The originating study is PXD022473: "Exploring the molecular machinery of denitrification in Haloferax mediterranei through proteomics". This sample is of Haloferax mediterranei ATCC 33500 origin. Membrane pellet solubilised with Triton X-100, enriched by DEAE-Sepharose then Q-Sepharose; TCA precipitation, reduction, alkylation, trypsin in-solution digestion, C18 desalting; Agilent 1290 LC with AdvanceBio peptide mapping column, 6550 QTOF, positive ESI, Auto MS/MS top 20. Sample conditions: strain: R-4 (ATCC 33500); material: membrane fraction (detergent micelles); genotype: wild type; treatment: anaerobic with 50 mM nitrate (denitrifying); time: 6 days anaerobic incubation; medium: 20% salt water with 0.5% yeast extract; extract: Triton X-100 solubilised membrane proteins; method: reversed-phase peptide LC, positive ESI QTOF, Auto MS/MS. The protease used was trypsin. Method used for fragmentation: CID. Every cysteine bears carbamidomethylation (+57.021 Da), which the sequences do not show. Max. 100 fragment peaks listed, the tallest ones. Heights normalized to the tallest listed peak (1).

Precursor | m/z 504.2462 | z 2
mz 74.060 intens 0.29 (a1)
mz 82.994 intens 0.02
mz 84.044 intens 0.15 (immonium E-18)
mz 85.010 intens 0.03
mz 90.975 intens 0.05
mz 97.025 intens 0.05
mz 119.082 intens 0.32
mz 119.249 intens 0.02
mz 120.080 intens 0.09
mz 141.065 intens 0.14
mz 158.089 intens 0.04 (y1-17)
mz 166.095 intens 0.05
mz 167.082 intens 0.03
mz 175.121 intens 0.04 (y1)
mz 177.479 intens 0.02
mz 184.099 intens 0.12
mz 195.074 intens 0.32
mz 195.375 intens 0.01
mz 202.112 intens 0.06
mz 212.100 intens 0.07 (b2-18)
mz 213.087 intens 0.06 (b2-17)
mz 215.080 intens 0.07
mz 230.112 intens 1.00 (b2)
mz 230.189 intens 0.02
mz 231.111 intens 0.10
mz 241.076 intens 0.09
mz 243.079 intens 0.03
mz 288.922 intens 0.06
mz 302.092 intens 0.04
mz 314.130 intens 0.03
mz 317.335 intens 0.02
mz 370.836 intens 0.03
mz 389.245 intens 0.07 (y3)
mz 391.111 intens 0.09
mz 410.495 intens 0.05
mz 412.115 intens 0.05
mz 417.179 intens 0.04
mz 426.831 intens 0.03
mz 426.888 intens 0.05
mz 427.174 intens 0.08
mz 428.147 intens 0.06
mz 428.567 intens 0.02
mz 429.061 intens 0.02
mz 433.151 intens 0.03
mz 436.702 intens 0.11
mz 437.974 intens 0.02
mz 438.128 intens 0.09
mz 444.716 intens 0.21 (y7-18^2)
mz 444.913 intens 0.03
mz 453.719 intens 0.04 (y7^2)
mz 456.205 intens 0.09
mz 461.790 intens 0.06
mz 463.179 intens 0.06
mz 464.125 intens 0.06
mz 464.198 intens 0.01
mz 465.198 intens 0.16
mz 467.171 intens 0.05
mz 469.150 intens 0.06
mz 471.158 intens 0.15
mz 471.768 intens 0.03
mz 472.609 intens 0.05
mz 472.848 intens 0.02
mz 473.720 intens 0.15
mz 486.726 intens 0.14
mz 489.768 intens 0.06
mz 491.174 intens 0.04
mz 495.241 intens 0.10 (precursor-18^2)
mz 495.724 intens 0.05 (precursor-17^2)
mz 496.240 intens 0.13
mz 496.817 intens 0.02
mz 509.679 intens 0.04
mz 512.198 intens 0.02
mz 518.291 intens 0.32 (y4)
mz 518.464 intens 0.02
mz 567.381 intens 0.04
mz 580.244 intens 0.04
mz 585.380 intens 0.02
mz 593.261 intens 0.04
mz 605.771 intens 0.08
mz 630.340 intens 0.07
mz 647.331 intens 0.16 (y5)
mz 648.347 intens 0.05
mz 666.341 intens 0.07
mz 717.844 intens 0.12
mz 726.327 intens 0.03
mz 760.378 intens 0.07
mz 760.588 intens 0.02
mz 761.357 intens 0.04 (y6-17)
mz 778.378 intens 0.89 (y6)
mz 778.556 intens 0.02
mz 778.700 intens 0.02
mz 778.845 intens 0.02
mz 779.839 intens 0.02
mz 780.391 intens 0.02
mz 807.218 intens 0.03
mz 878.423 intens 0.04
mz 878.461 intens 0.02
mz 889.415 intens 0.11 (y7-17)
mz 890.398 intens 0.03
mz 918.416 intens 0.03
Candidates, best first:
1. TQMEETLR, 99%
Modifications: none
Elemental formula: C40H70N12O16S
Monoisotopic mass: 1006.4753 Da
Precursor mass error: +2.5 ppm
Bond coverage: 6 of 7
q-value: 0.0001
From protein: Serine protease (spi, I3R703)
Protein positions: 116-123
Organism: Haloferax mediterranei
Order taken from the database: T6-L7